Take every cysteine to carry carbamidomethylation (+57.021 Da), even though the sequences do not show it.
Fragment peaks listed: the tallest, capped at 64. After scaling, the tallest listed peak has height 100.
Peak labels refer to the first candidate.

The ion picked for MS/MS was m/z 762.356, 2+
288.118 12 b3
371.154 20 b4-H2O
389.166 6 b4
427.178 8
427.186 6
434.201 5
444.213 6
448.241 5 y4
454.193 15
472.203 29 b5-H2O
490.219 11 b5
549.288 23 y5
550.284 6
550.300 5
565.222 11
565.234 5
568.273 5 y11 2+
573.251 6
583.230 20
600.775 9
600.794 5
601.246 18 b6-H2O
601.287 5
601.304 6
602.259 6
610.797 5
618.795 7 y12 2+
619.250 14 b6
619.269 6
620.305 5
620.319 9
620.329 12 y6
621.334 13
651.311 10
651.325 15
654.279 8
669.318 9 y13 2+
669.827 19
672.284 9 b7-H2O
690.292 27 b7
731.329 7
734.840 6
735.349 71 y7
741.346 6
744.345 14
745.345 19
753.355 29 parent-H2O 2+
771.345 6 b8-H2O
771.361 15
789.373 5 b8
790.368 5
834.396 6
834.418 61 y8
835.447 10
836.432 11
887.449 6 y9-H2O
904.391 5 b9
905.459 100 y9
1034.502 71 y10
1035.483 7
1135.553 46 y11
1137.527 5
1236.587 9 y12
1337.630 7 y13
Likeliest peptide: GETTTEAVDATTAEK
Match confidence: 75%
Precursor neutral mass: 1522.697 Da

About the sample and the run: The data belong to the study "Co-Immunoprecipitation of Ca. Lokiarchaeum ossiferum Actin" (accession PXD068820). The sample comes from Candidatus Lokiarchaeum ossiferum. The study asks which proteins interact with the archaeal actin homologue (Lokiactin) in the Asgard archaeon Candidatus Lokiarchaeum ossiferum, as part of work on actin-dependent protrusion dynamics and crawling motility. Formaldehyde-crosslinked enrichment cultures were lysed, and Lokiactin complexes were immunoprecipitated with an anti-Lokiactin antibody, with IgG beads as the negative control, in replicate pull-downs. Sample details: material: formaldehyde-crosslinked cell lysate; treatment: anti-Lokiactin antibody pull-down; extract: immunoprecipitation, on-bead digest. The enzyme used for digestion was trypsin. Run on timsTOF HT.